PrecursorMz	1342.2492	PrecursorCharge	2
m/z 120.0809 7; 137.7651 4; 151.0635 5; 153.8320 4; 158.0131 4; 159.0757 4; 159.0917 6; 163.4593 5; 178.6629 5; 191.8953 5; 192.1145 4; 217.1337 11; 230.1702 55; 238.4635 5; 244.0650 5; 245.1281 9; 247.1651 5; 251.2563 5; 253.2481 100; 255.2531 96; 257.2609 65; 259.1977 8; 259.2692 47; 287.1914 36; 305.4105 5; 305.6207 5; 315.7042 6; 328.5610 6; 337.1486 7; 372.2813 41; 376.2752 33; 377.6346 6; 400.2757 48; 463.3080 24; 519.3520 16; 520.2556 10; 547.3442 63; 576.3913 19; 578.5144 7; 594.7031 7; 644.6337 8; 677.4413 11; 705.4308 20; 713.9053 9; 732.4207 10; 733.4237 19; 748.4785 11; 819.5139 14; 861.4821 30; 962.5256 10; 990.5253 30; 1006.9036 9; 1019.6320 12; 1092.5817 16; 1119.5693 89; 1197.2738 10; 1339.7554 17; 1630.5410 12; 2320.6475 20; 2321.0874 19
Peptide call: [TMT6plex]-GIFWQEEIIPFFQAATLSK[TMT6plex]
Reliability: very strong, 99%
Mods: a TMT 6/10/11-plex tag on the N-terminus and a TMT 6/10/11-plex tag on K19; Theoretical neutral mass: 2682.4827 Da; Explained intensity: 52%; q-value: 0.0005; Measured neutral mass: 2682.484 Da; Stretches of unproven order: I8-Q13
Assigned peaks: F immonium = 120.0809 | W immonium = 159.0917 | int PF-CO = 217.1337 | cleaved tag = 230.1702 | int PF = 245.1281 | a1 = 259.1977 | b1 = 287.1914 | a2 = 372.2813 | y1 = 376.2752 | b2 = 400.2757 | y2 = 463.3080 | a3 = 519.3520 | int PFFQ = 520.2556 | b3 = 547.3442 | y3 = 576.3913 | y4 = 677.4413 | a4 = 705.4308 | b4 = 733.4237 | y5 = 748.4785 | y6 = 819.5139 | b5 = 861.4821 | a6 = 962.5256 | b6 = 990.5253 | b7 = 1119.5693

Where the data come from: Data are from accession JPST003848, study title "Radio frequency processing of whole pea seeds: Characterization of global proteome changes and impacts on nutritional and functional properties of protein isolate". Sample species: Lathyrus oleraceus subsp. oleraceus. Recorded for this sample: material: seed protein isolate. For digestion, trypsin was used. Instrument: Q Exactive.